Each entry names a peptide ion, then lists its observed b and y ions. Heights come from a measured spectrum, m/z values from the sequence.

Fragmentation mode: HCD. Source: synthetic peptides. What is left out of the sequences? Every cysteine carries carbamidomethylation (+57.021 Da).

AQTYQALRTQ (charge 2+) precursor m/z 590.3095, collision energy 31
147.076 60 y1
200.103 609 b2
248.124 130 y2
301.151 240 b3
358.706 20 y6²⁺
404.225 270 y3
464.214 30 b4
517.309 250 y4
588.346 539 y5
592.273 20 b5
663.310 30 b6
716.405 549 y6
879.468 450 y7
932.495 110 b8
980.516 999 y8

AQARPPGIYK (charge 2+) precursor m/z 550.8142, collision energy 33
136.074 500 imm(Y)
147.113 629 y1
200.103 130 b2
310.176 480 y2
396.230 60 b8²⁺
427.241 260 b4
674.387 170 y6
678.368 360 b7
791.452 999 b8
830.488 60 y7
901.525 270 y8
954.516 410 b9

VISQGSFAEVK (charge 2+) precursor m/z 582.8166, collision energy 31
147.113 180 y1
213.160 320 b2
246.181 70 y2
300.192 50 b3
375.224 40 y3
433.224 30 y8²⁺
446.261 60 y4
476.740 40 y9²⁺
533.282 30 y10²⁺
593.329 50 y5
680.361 60 y6
719.372 30 b7
737.383 360 y7
865.441 80 y8
952.473 999 y9
1065.557 50 y10

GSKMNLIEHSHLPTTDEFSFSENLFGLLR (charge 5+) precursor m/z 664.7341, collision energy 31
175.119 140 y1
273.156 20 b3
288.203 80 y2
303.192 50 y5²⁺
401.287 60 y3
404.196 20 b4
458.309 809 y4
515.933 10 b14³⁺
518.239 20 b5
587.958 140 b16³⁺
605.377 999 y5
617.803 80 b11²⁺
630.972 170 b17³⁺
674.346 210 b12²⁺
679.995 50 b18³⁺
709.005 80 b19³⁺
718.461 160 y6
722.872 10 b13²⁺
744.407 30 b7
773.396 50 b14²⁺
787.039 10 b21³⁺
823.920 10 b15²⁺
832.504 200 y7
873.450 30 b8
881.433 170 b16²⁺
938.460 20 y16²⁺
945.954 340 b17²⁺
961.547 60 y8
1010.509 40 b9
1011.487 30 b27³⁺
1019.489 120 b18²⁺
1048.579 60 y9
1063.005 110 b19²⁺
1097.541 10 b10
1136.539 20 b20²⁺
1234.600 20 b11
1244.576 20 b22²⁺
1301.598 10 b23²⁺
1347.684 90 b12

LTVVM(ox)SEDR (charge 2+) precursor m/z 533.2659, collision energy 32
175.119 160 y1
215.139 400 b2
290.146 100 y2
314.207 80 b3
327.132 40 y5²⁺
376.666 270 y6²⁺
413.276 10 b4
419.188 50 y3
426.200 130 y7²⁺
476.724 60 y8²⁺
506.221 400 y4
653.256 819 y5
752.324 999 y6
851.393 759 y7
952.440 290 y8

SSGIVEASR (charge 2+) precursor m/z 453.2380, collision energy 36
175.071 110 b2
175.119 270 y1
232.093 160 b3
262.151 50 y2
281.153 10 y5²⁺
333.188 320 y3
345.177 40 b4
462.231 470 y4
561.299 999 y5
674.383 90 y6
731.405 450 y7
818.437 50 y8

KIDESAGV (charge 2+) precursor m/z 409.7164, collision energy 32
118.086 918 y1
175.108 999 y2
242.186 35 b2
246.145 46 y3
287.148 12 b5²⁺
333.177 12 y4
357.213 105 b3
486.256 70 b4
573.288 232 b5
644.325 128 b6
701.346 209 b7

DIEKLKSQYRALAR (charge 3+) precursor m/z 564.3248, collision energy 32
175.119 180 y1
229.118 210 b2
358.161 50 b3
375.224 10 y6²⁺
439.254 20 y7²⁺
482.770 260 y8²⁺
486.256 20 b4
546.817 599 y9²⁺
599.340 70 b5
603.359 999 y10²⁺
667.407 729 y11²⁺
723.409 160 b12²⁺
731.928 939 y12²⁺
758.928 30 b13²⁺

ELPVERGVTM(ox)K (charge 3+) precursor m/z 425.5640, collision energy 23
243.134 57 b2
354.197 23 y6²⁺
395.196 11 y3
418.718 80 y7²⁺
468.253 103 y8²⁺
516.779 999 y9²⁺

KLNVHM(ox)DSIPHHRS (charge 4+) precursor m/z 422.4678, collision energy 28
106.050 115 y1
200.109 115 y3²⁺
262.151 77 y2
268.638 77 y4²⁺
296.682 154 b5²⁺
317.164 577 y5²⁺
399.210 653 y3
411.524 154 y10³⁺
417.222 154 y7²⁺
427.713 77 b7²⁺
430.220 77 b11³⁺
444.547 115 y11³⁺
455.298 77 b4
471.229 115 b8²⁺
474.736 192 y8²⁺
482.562 346 y12³⁺
520.256 999 y13³⁺
527.771 77 b9²⁺
536.269 307 y4
548.254 269 y9²⁺
576.298 38 b10²⁺
592.357 77 b5
616.783 115 y10²⁺
633.322 500 y5

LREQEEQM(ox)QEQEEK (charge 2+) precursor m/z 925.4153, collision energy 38
147.113 509 y1
270.192 130 b2
276.155 559 y2
457.222 190 b7²⁺
527.294 160 b4
533.257 120 y4
656.336 420 b5
662.299 160 y5
785.379 779 b6
913.437 999 b7
1060.473 180 b8